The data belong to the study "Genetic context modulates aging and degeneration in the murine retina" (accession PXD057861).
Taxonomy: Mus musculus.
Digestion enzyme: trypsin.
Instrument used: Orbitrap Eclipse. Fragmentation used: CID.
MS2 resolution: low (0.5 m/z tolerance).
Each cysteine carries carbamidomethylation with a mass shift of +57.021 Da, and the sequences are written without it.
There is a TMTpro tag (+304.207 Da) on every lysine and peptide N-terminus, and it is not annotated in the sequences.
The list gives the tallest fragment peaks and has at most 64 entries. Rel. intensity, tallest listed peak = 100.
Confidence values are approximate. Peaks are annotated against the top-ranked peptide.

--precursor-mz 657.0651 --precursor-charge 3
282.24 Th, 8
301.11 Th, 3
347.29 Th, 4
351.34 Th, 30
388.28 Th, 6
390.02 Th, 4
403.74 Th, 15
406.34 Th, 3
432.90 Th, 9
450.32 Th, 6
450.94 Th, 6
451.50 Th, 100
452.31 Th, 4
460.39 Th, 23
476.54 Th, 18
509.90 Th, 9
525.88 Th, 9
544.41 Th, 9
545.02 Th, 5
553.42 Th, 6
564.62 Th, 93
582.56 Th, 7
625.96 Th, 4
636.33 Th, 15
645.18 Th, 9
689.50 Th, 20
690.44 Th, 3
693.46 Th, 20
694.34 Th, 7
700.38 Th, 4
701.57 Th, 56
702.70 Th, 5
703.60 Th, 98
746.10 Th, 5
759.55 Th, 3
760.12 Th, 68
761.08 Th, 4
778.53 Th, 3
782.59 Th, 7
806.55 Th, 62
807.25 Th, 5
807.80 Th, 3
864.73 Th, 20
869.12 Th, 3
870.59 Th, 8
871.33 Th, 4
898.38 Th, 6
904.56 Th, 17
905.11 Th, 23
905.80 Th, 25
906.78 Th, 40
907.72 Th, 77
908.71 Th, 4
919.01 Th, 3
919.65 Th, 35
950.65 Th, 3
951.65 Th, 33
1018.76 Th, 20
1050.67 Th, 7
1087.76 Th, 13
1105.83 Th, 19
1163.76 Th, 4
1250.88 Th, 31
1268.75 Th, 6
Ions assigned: 451.50 y1 +K | 564.62 y2 +I | 701.57 y3 +H | 864.73 y4 +Y | 432.90 y4^2 | 951.65 y5 +S | 476.54 y5^2 | 1050.67 y6 +V | 525.88 y6^2 | 1163.76 y7 +L | 582.56 y7^2 | 782.59 y11^2 | 406.34 b1 +T | 636.33 b3 +VM | 693.46 b4 +G | 806.55 b5 +I | 919.65 b6 +L | 460.39 b6^2 | 1018.76 b7 +V | 509.90 b7^2 | 1105.83 b8 +S | 553.42 b8^2 | 1268.75 b9 +Y | 703.60 b10^2 +H | 760.12 b11^2 +I | 1087.76 b8-H2O | 544.41 b8-H2O^2 | 625.96 b9-H2O^2 | 351.34 y3^2 or y6^3 | 452.31 y1 13C | 694.34 b4 13C | 702.70 y3 13C
Top hit: TVMGILVSYHIK [0.99]
Modified residues: only the fixed ones
Calculated mass: 1968.1727 Da
Intensity explained: 69%
Backbone bonds with an ion: 10 of 11
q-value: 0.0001
Protein match: S-arrestin (Sag, P20443)
Protein positions: 320-331
Organism: Mus musculus
Order not shown by the fragments: V2-M3